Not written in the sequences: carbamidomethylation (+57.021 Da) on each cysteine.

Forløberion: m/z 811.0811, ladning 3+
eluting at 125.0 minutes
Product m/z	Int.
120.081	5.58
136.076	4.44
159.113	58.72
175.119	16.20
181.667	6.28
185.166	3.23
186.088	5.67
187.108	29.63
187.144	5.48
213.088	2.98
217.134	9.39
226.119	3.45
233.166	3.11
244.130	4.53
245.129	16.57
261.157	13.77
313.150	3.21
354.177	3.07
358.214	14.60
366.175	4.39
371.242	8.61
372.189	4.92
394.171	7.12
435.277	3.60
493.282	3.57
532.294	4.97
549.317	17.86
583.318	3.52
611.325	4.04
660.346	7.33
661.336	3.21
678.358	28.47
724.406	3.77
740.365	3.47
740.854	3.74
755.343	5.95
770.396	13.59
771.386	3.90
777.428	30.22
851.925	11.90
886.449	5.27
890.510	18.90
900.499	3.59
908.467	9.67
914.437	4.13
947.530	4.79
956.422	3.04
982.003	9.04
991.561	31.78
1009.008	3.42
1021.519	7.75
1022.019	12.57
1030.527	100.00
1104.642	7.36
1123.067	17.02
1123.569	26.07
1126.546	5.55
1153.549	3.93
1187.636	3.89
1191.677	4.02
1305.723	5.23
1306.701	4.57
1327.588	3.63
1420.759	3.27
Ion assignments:
* 175.119 = y1
* 435.277 = y3
* 549.317 = y4
* 678.358 = y5
* 777.428 = y6
* 890.510 = y7
* 991.561 = y8
* 1104.642 = y9
* 1191.677 = y10
* 1305.723 = y11
* 770.396 = y13++
* 851.925 = y14++
* 908.467 = y15++
* 982.003 = y16++
* 1030.527 = y17++
* 1123.067 = y19++
* 187.108 = b2
* 244.130 = b3
* 372.189 = b4
* 1327.588 = b12
* 532.294 = y4-NH3
* 660.346 = y5-H2O
* 661.336 = y5-NH3
* 1021.519 = y17-H2O++
* 1022.019 = y17-NH3++
* 226.119 = b3-H2O
* 354.177 = b4-H2O
* 159.113 = a2
* 186.088 = int(GQ)
* 217.134 = int(PF-CO)
* 245.129 = int(PF)
* 358.214 = int(PFL)
* 755.343 = int(PFLYPD(+21.98))
* 120.081 = immonium F
* 136.076 = immonium Y
* 1123.569 = y19++ 13C
Proposed sequence: SVGQPFLYPDNSLTLVENFLR, carrying a sodium ion in place of a proton (+21.982 Da) at an undetermined site
Est. probability: 0.90
Measured neutral mass: 2430.221 Da

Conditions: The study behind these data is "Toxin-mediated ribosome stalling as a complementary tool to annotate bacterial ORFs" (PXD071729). Organism: Mycobacterium tuberculosis H37Rv. The digest was prepared with trypsin. Spectrometer: Orbitrap Eclipse.